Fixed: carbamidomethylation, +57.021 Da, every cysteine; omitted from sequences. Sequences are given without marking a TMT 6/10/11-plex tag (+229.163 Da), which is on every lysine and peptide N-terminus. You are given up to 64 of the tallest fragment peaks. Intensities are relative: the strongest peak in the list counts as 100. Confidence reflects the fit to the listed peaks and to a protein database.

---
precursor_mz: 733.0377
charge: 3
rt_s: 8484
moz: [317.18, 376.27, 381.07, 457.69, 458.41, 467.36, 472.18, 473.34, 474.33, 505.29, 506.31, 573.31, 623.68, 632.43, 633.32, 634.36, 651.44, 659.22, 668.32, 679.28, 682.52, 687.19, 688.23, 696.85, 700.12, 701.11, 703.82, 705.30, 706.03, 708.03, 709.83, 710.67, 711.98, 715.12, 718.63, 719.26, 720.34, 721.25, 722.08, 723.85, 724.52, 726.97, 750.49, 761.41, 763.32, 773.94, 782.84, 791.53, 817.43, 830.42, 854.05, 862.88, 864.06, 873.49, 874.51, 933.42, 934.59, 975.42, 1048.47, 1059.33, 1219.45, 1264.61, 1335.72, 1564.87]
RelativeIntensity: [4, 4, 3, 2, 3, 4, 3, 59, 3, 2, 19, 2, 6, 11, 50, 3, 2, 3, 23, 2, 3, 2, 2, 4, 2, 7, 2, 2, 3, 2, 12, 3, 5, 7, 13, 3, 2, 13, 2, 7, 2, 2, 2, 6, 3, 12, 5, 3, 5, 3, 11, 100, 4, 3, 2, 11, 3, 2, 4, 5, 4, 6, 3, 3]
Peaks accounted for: b(13)^2+ at 862.88, y(2) at 473.34, y(3) at 633.32, b(10)^2+ at 668.32, b(2) at 506.31, b(12)-H2O^2+ at 773.94, b(11)-H2O^2+ at 709.83, y(6) or b(6) at 933.42, b(13)-H2O^2+ at 854.05, y(4) at 761.41, b(12)^2+ at 782.84, b(7) at 1048.47, y(3)^2+ at 317.18, y(1) at 376.27, y(2) M+1 at 474.33, b(4) at 763.32, b(12) at 1564.87, b(10) at 1335.72, y(3) M+1 at 634.36
Likeliest peptide: YIPCGIDSEATQCPK, very high, 99%
Mods: only the fixed ones; Chemical formula: C89[13C]8H155N21[15N]2O30S2; Calculated monoisotopic mass: 2196.0961 Da; Explained intensity: 66%; Backbone bonds with an ion: 8 of 14; Protein match: UDP-glucuronosyltransferase 1A5 (Ugt1a5, Q64638); Residues: 172-186; Species: Rattus norvegicus; Neutral mass: 2196.091 Da; Order not fixed by the main ion series: Y1-I2, P3-C4, G5-D7, S8-A10

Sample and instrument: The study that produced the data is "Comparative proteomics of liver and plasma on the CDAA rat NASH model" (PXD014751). The biological source of the sample is Rattus norvegicus. Conditions of this sample: strain: Han Wistar (RjHan:WI); time: 12 weeks on diet; diet: CDAA and CSAA animals mixed in one TMT plex. Protease used: trypsin. Acquisition details: instrument Orbitrap Fusion Lumos, fragmentation CID. Fragment masses are of low resolution, good to about 0.5 m/z.